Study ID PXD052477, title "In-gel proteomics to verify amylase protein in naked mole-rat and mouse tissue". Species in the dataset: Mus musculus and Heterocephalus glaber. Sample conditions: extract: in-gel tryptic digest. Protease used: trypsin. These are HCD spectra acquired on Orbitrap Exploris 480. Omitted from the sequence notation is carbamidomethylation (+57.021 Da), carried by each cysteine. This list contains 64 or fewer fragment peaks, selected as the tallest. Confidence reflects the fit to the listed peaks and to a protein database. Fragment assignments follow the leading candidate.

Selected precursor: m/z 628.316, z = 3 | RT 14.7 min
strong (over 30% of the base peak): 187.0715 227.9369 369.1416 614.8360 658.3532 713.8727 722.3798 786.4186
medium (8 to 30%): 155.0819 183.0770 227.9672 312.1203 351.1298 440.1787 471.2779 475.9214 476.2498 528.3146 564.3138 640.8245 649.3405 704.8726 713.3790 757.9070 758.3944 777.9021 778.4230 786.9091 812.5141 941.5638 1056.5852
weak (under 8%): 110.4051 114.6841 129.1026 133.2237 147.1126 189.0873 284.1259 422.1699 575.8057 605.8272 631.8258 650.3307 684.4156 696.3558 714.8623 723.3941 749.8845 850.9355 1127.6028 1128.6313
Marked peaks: 129.1026 [y1-H2O], 147.1126 [y1], 155.0819 [a2], 183.0770 [b2], 187.0715 [internal EG], 189.0873 [internal ST], 284.1259 [a3], 312.1203 [b3], 351.1298 [b4-H2O], 369.1416 [b4], 422.1699 [b5-H2O], 440.1787 [b5], 471.2779 [y8²⁺], 528.3146 [y5], 564.3138 [y10²⁺], 605.8272 [y11-H2O²⁺], 614.8360 [y11²⁺], 649.3405 [y12-H2O²⁺], 658.3532 [y12²⁺], 684.4156 [y6], 713.3790 [y13-H2O²⁺], 713.8727 [y13-NH3²⁺], 722.3798 [y13²⁺], 757.9070 [y14²⁺], 777.9021 [y15-NH3²⁺], 786.4186 [y15²⁺], 812.5141 [y7], 850.9355 [y16²⁺], 941.5638 [y8], 1056.5852 [y9]
Sequence: (pyro)-QAEGAQSTADEKRPVGQK (99%)
Modified residues: cyclisation to pyroglutamate on the N-terminus | Elemental formula: C77H127N25O30 | Bonds covered: 13 of 17 | Precursor neutral mass: 1881.926 Da | Order taken from the database: Q1-A2, P14-Q17